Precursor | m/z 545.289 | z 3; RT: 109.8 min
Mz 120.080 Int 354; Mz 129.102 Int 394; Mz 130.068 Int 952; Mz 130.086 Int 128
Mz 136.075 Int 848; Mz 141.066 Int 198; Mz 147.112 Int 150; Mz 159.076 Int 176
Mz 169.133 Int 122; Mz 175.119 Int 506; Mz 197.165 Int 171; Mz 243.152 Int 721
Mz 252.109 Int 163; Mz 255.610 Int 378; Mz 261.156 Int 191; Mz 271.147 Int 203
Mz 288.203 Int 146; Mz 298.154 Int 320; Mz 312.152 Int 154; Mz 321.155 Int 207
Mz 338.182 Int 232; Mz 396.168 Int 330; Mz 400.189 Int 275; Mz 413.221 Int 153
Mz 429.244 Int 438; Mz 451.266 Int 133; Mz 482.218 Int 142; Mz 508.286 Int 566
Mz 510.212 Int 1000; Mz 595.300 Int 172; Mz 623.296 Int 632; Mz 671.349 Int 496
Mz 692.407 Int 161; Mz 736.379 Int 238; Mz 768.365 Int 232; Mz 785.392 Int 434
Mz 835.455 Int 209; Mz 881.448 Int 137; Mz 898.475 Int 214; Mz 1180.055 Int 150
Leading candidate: (+26.02)-MTHNLLLNYGLYR, 85%
PTMs: an acetaldehyde adduct on the N-terminus; Calculated monoisotopic mass: 1632.8446 Da; Explained intensity: 64%; Bonds covered: 10 of 12; Observed mass: 1632.845 Da; Order not fixed by the main ion series: M1-H3
What each peak is: 510.212: b4 | 130.068: a1 | 136.075: Imm-Y | 623.296: b5 | 508.286: y4 | 175.119: y1 | 671.349: y5 | 785.392: y6 | 255.610: b4^2 | 396.168: b3 | 736.379: b6 | 338.182: y2 | 768.365: y6-NH3 | 898.475: y7 | 321.155: y2-NH3 | 595.300: a5 | 252.109: int HN | 312.152: b5^2 | 482.218: a4 | 881.448: y7-NH3 | 451.266: y3

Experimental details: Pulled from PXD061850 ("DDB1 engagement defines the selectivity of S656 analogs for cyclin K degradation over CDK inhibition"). The sample material stems from Homo sapiens. The sample: strain: OCI-AML5; material: cells. Digestion of the proteins employed trypsin. MS/MS on Q Exactive HF, fragmentation by HCD.